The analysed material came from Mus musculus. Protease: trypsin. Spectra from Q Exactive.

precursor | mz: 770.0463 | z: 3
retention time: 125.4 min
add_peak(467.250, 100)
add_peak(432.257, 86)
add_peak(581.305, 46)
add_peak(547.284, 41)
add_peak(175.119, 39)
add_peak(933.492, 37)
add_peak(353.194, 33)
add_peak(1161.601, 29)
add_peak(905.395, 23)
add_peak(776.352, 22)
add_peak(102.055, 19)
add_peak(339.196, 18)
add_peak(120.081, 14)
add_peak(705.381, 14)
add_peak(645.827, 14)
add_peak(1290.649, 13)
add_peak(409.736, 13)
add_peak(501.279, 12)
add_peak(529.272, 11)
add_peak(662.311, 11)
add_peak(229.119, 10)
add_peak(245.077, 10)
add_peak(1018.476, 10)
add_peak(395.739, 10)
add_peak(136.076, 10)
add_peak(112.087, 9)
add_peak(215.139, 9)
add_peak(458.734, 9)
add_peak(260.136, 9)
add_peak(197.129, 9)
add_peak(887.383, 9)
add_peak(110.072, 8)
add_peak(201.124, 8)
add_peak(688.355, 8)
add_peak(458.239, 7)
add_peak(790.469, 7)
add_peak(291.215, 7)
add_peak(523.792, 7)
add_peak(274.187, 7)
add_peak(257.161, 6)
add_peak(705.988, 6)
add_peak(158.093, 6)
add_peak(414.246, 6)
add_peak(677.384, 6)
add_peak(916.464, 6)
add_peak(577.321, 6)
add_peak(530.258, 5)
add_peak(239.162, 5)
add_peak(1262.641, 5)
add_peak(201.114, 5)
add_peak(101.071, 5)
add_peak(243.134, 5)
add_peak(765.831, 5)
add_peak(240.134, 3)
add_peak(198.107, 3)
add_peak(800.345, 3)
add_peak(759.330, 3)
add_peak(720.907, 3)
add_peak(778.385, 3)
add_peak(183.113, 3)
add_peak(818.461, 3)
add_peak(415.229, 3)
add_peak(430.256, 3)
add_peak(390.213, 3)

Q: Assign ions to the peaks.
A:
y1: 175.12
y2: 274.19
y4: 432.26
y5: 547.28
y6: 662.31
y7: 776.35
y8: 905.40
y9: 1018.48
b2: 430.26
b3: 577.32
b4: 705.38
b4(2+): 353.19
b5: 818.46
b5(2+): 409.74
b6: 933.49
b6(2+): 467.25
b7(2+): 523.79
b8: 1161.60
b8(2+): 581.31
b9: 1290.65
b9(2+): 645.83
y1-17: 158.09
y2-17: 257.16
y4-18: 414.25
y4-17: 415.23
y5-18: 529.27
y5-17: 530.26
y7-17: 759.33
y8-18: 887.38
b4-17: 688.36
b6-17: 916.46
b6-18(2+): 458.24
b6-17(2+): 458.73
a4: 677.38
a5: 790.47
internal-TV-18: 183.11
internal-TV: 201.12
internal-EI-28: 215.14
internal-LD: 229.12
internal-EI: 243.13
internal-DE: 245.08
imm(Q): 101.07
imm(E): 102.06
imm(R-17): 112.09
imm(F): 120.08

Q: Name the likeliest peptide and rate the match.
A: [iTRAQ4plex]-REFQLDLDEIENDN[Deamidated]GTVR - 99%

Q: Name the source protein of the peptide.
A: Cytoskeleton-associated protein 5 (Ckap5, A2AGT5), residues 1482 to 1499.

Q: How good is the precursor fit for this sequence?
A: By calculation the m/z is 770.0440, which means an error of +3.0 ppm.

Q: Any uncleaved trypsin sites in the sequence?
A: Yes, 1; the enzyme did not cut after R1.